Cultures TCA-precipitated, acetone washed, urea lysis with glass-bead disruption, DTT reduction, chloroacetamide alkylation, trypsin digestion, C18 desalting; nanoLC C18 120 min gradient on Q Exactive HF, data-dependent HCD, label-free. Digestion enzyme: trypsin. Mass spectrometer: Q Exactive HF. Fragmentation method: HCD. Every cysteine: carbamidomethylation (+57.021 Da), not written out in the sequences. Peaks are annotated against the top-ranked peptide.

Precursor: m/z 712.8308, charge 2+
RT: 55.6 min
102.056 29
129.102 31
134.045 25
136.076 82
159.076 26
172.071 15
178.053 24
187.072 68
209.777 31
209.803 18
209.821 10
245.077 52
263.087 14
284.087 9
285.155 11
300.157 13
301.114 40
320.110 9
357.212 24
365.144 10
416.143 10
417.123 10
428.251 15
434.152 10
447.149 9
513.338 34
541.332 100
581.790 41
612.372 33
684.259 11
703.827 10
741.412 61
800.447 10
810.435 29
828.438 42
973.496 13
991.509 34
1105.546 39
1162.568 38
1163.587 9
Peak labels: y1 +D at 134.05; y2 +E at 263.09; y3 +G at 320.11; y4 +N at 434.15; b3 +KLD at 357.21; b4 +A at 428.25; b5 +I at 541.33; b6 +A at 612.37; b7 +E at 741.41; b8 +S at 828.44; b9 +Y at 991.51; b10 +N at 1105.55; b11 +G at 1162.57; b11++ at 581.79; y2-H2O at 245.08; y4-H2O at 416.14; y4-NH3 at 417.12; b8-H2O at 810.44; b9-H2O at 973.50; a5 at 513.34; a8 at 800.45; prec-H2O++ at 703.83; int DA-CO at 159.08; int NG at 172.07; int DA at 187.07; int LDA at 300.16; int NGE at 301.11; int SYN at 365.14; E immonium at 102.06; Y immonium at 136.08
Top hit: KLDAIAESYNGED
Confidence in the match: almost certain
Modified residues: none
Chemical formula: C60H93N15O25
Monoisotopic mass: 1423.6467 Da
Error: +0.2 ppm
Share of listed intensity explained: 85%
From protein: DHH family phosphoesterase (BSQ49_03665, A0A3Q8C922)
Residues: 304-316
Neutral mass: 1423.647 Da
Order not shown by the fragments: K1-D3